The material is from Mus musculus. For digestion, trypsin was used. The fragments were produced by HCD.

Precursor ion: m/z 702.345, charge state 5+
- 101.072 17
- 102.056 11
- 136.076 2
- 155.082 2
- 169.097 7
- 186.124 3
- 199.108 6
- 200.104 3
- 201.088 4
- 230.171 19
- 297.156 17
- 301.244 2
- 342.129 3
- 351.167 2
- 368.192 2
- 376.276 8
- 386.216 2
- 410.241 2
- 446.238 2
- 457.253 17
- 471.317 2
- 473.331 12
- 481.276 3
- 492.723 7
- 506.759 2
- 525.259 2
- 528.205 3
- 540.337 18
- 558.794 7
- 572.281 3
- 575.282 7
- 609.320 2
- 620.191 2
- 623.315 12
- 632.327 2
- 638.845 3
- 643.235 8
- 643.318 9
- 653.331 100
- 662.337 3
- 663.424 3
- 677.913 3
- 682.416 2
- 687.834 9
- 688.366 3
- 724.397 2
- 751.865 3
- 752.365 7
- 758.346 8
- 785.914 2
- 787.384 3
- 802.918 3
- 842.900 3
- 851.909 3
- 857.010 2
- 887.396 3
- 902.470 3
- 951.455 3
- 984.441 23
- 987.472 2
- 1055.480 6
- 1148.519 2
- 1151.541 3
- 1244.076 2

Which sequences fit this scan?
[+229.1629]-VAAS[+79.9663]PRPGAEEQAEAQAPAQLAAPEDADAGGPR - very high

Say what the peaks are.
mz,ion
386.216,y4
457.253,y5 +A
572.281,y6 +D
643.318,y7 +A
758.346,y8 +D
887.396,y9 +E
984.441,y10 +P
492.723,y10++
1055.480,y11 +A
471.317,b3 +[+229.1629]-VAA
446.238,b6++ +S[+79.9663]PR
558.794,b9++ +PGA
623.315,b10++ +E
687.834,b11++ +E
751.865,b12++ +Q
787.384,b13++ +A
851.909,b14++ +E
951.455,b16++ +AQ
540.337,b4-H3PO4
638.845,b11-H3PO4++
802.918,b14-H3PO4++
842.900,b14-H2O++
902.470,b16-H3PO4++
301.244,a1
297.156,int(QAP)
342.129,int(PED)
368.192,int(AQAP)
410.241,int(PAQL)
481.276,int(PAQLA)
101.072,immonium Q
102.056,immonium E
230.171,whole tag

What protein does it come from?
General transcription factor 3C polypeptide 1 (Gtf3c1, Q8K284), residues 1887 to 1919.

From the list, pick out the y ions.
y4, y5, y6, y7, y8, y9, y10 and y11.